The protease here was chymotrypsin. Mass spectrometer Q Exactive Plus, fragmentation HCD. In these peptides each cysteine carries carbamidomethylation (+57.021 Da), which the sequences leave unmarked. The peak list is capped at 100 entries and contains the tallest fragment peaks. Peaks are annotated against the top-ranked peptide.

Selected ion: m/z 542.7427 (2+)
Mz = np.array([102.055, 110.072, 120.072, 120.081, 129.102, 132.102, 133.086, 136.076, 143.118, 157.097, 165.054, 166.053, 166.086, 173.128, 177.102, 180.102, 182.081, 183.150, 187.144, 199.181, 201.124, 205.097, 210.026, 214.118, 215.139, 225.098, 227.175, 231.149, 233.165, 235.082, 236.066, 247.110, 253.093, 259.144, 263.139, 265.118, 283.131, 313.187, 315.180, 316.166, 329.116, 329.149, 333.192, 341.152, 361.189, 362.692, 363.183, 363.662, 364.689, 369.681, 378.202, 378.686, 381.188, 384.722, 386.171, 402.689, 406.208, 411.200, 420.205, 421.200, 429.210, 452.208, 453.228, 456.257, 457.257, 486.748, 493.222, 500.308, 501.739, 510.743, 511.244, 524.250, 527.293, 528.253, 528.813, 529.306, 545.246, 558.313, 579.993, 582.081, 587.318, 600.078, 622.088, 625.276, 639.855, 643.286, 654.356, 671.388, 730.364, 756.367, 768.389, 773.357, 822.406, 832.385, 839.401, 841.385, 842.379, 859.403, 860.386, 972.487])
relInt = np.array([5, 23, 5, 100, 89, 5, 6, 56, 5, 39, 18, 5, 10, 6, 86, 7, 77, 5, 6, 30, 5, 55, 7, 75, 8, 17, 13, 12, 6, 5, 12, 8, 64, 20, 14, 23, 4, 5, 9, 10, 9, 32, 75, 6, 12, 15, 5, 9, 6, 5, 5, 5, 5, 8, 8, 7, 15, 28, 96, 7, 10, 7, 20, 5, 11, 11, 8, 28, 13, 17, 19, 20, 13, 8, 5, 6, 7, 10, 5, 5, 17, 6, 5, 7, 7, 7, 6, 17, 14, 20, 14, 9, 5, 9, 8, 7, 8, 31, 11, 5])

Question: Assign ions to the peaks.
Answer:
| m/z | ion |
|---|---|
| 182.081 | y1+ |
| 329.116 | y2+ |
| 832.385 | y6+ |
| 253.093 | b2+ |
| 381.188 | b3+ |
| 528.253 | b4+ |
| 643.286 | b5+ |
| 756.367 | b6+ |
| 378.686 | b6++ |
| 452.208 | b7++ |
| 265.118 | y2-CH4SO+ |
| 378.202 | y3-CH4SO+ |
| 768.389 | y6-CH4SO+ |
| 235.082 | b2-H2O+ |
| 363.183 | b3-H2O+ |
| 625.276 | b5-H2O+ |
| 369.681 | b6-H2O++ |
| 839.401 | b7-CH4SO+ |
| 225.098 | a2+ |
| 510.743 | prec-CH4SO++ |
| 110.072 | immonium H |
| 120.081 | immonium F |
| 136.076 | immonium Y |
| 511.244 | prec-CH4SO++ 13C |

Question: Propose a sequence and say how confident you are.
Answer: DHKFDLM[Oxidation]Y - 0.99

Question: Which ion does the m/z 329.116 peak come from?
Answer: The peak at m/z 329.116 comes from y2+, that is, the last 2 residues (MY), charge 1+.

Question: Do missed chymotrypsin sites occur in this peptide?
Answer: Missed cleavage count: 2; located after F4 and L6.

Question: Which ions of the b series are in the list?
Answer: b2, b3, b4, b5, b6 and b7.

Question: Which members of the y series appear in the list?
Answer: y1, y2 and y6.